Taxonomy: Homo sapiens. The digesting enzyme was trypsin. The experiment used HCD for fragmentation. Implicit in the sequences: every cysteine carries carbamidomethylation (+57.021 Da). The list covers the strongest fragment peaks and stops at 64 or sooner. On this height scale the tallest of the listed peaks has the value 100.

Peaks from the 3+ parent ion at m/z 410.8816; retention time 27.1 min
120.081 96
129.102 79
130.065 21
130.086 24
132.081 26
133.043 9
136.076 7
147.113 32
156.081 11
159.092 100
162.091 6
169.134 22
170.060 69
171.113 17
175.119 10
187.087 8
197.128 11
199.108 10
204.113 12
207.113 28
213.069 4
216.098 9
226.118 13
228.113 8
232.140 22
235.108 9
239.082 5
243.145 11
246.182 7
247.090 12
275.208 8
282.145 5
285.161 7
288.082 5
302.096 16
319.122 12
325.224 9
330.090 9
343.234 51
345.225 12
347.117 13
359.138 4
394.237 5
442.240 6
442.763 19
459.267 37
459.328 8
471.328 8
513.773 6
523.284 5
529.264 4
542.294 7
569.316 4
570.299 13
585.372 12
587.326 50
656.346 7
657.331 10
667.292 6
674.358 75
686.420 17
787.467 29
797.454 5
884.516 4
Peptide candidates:
- WCPTTNKPVK (0.99)
Chemical formula: C55H87N15O15S
Calculated monoisotopic mass: 1229.6227 Da
Intensity explained: 38%
Bond coverage: 8 of 9
Source protein: HMG box transcription factor BBX (BBX, Q8WY36)
Position in protein: 149-158
Precursor neutral mass: 1229.623 Da
Order taken from the database: W1-C2
What each peak is:
  147.113 y1
  246.182 y2
  343.234 y3
  471.328 y4
  585.372 y5
  686.420 y6
  787.467 y7
  394.237 y7^2+
  884.516 y8
  442.763 y8^2+
  347.117 b2
  129.102 y1-H2O
  130.086 y1-NH3
  325.224 y3-H2O
  513.773 y9-H2O^2+
  319.122 a2
  359.138 internal CPT
  542.294 internal PTTNK
  133.043 immonium C(cam)
  159.092 immonium W